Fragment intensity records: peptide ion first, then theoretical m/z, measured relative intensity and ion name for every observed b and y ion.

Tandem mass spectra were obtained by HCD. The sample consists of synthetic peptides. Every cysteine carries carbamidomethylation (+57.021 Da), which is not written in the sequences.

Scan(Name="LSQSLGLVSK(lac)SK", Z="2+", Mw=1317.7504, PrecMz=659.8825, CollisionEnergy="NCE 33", peaks=[(147.113,192,"y1"),(201.123,195,"b2"),(234.145,137,"y2"),(329.182,65,"b3"),(416.214,90,"b4"),(434.261,177,"y3"),(521.293,515,"y4"),(529.298,23,"b5"),(620.361,369,"y5"),(733.445,172,"y6"),(790.467,1000,"y7"),(903.551,327,"y8"),(990.583,548,"y9"),(1118.642,53,"y10"),(1205.674,78,"y11")])

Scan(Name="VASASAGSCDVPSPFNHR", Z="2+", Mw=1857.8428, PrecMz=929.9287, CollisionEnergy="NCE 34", peaks=[(171.113,126,"b2"),(175.119,603,"y1"),(258.145,227,"b3"),(312.178,132,"y2"),(416.214,67,"b5"),(670.342,250,"y5"),(854.427,1000,"y7"),(953.495,214,"y8"),(1315.585,133,"y11"),(1372.606,134,"y12")])

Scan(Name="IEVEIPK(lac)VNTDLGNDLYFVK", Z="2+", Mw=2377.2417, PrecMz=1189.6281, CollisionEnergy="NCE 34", peaks=[(147.113,105,"y1"),(243.134,1000,"b2"),(246.181,66,"y2"),(342.202,527,"b3"),(393.250,130,"y3"),(471.245,520,"b4"),(556.313,80,"y4"),(584.329,28,"b5"),(669.397,93,"y5"),(784.424,49,"y6"),(897.967,87,"y15^2"),(898.467,194,"y7"),(955.488,154,"y8"),(1068.565,165,"y18^2"),(1068.572,165,"y9"),(1183.599,112,"y10"),(1284.647,97,"y11"),(1398.690,223,"y12"),(1497.758,163,"y13"),(1697.875,29,"y14"),(1794.927,390,"y15"),(1908.011,20,"y16")])

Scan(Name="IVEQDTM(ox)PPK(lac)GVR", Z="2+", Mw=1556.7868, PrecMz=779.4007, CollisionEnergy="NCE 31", peaks=[(175.119,161,"y1"),(213.160,384,"b2"),(274.187,52,"y2"),(331.209,202,"y3"),(342.202,125,"b3"),(363.219,43,"y6^2"),(436.737,16,"y7^2"),(470.261,8,"b4"),(531.325,7,"y4"),(585.288,10,"b5"),(614.300,8,"b10^2"),(628.378,130,"y5"),(642.811,22,"b11^2"),(686.336,25,"b6"),(722.859,5,"y12^2"),(725.430,1000,"y6"),(833.371,2,"b7"),(872.466,82,"y7"),(973.514,125,"y8"),(1088.541,93,"y9"),(1216.599,50,"y10"),(1345.642,25,"y11")])

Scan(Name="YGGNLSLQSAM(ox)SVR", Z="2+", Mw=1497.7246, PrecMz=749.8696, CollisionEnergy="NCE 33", peaks=[(175.119,514,"y1"),(221.092,195,"b2"),(274.187,52,"y2"),(278.114,117,"b3"),(361.219,107,"y3"),(392.156,303,"b4"),(505.241,175,"b5"),(508.255,79,"y4"),(579.292,137,"y5"),(592.273,38,"b6"),(666.324,496,"y6"),(705.357,40,"b7"),(794.383,599,"y7"),(907.467,518,"y8"),(994.499,1000,"y9"),(1107.583,216,"y10"),(1221.626,27,"y11"),(1278.647,35,"y12"),(1335.669,50,"y13")])

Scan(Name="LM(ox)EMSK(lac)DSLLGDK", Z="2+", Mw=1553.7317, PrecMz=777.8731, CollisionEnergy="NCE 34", peaks=[(147.113,417,"y1"),(261.127,636,"b2"),(262.140,122,"y2"),(319.161,436,"y3"),(390.169,353,"b3"),(432.245,387,"y4"),(521.210,96,"b4"),(608.242,89,"b5"),(632.361,399,"y6"),(747.388,340,"y7"),(947.504,354,"y8"),(1034.536,767,"y9"),(1165.577,524,"y10"),(1236.585,148,"b10"),(1294.620,1000,"y11")])

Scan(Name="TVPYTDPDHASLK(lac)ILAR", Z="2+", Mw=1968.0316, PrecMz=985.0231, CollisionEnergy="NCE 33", peaks=[(175.119,95,"y1"),(201.123,65,"b2"),(246.156,28,"y2"),(298.176,18,"b3"),(359.240,53,"y3"),(461.239,6,"b4"),(472.324,48,"y4"),(540.830,105,"y9^2"),(598.343,18,"y10^2"),(646.870,309,"y11^2"),(649.307,23,"b12^2"),(672.440,48,"y5"),(704.383,70,"y12^2"),(754.907,144,"y13^2"),(785.524,51,"y6"),(836.439,105,"y14^2"),(872.556,229,"y7"),(884.965,1000,"y15^2"),(934.499,33,"y16^2"),(943.594,240,"y8"),(1026.453,7,"b9"),(1080.652,298,"y9"),(1097.490,19,"b10"),(1195.679,63,"y10"),(1292.732,792,"y11"),(1297.606,53,"b12"),(1407.759,126,"y12"),(1497.722,23,"b13"),(1508.807,118,"y13"),(1671.870,42,"y14"),(1768.923,78,"y15")])